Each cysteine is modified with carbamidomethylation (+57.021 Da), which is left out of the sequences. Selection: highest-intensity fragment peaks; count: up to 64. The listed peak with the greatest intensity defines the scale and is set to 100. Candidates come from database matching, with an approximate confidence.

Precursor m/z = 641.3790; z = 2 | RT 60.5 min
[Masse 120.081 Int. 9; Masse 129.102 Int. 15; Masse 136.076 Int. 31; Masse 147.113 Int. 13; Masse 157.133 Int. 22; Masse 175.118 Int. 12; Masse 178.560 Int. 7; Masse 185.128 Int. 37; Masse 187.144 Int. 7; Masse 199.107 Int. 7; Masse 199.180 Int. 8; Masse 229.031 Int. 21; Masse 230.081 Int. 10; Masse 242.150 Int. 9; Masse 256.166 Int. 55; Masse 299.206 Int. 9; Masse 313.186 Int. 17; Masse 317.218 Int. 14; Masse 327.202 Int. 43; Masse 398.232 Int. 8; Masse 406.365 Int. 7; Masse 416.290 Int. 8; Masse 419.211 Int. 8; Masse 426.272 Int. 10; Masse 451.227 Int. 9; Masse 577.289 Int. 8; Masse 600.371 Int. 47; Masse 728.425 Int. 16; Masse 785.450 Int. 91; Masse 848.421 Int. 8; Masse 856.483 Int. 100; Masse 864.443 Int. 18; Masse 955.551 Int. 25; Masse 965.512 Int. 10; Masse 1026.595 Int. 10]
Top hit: ALAAVAGGAPSVGIK [99%]
PTMs: none | Molecular formula: C57H100N16O17 | Precursor mass error: -1.4 ppm | Matched intensity: 74% | Backbone bonds with an ion: 10 of 14 | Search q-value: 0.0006 | Protein: Proteasome subunit alpha type-2 (PSMA2, P25787) | Specificity: one end was not made by the enzyme | Order not shown by the fragments: A1-L2, G8-A9, P10-S11, G13-I14
Explained peaks:
[Masse 120.081 Int. 9 unknown; Masse 129.102 Int. 15 y1-H2O; Masse 136.076 Int. 31 unknown; Masse 147.113 Int. 13 y1; Masse 157.133 Int. 22 a2; Masse 175.118 Int. 12 unknown; Masse 178.560 Int. 7 unknown; Masse 185.128 Int. 37 b2; Masse 187.144 Int. 7 unknown; Masse 199.107 Int. 7 unknown; Masse 199.180 Int. 8 unknown; Masse 229.031 Int. 21 unknown; Masse 230.081 Int. 10 unknown; Masse 242.150 Int. 9 int(AAV); Masse 256.166 Int. 55 b3; Masse 299.206 Int. 9 y3-H2O; Masse 313.186 Int. 17 int(AAVA); Masse 317.218 Int. 14 y3; Masse 327.202 Int. 43 b4; Masse 398.232 Int. 8 unknown; Masse 406.365 Int. 7 unknown; Masse 416.290 Int. 8 y4; Masse 419.211 Int. 8 unknown; Masse 426.272 Int. 10 b5; Masse 451.227 Int. 9 unknown; Masse 577.289 Int. 8 unknown; Masse 600.371 Int. 47 y6; Masse 728.425 Int. 16 y8; Masse 785.450 Int. 91 y9; Masse 848.421 Int. 8 unknown; Masse 856.483 Int. 100 y10; Masse 864.443 Int. 18 unknown; Masse 955.551 Int. 25 y11; Masse 965.512 Int. 10 unknown; Masse 1026.595 Int. 10 y12]

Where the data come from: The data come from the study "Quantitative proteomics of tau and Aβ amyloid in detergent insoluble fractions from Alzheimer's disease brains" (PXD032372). Sample source (organism): Homo sapiens. Conditions of this sample: material: frontal cortex; clinical group: Alzheimer's disease. Proteolysis: trypsin. Instrument: Orbitrap Eclipse; fragmentation: HCD.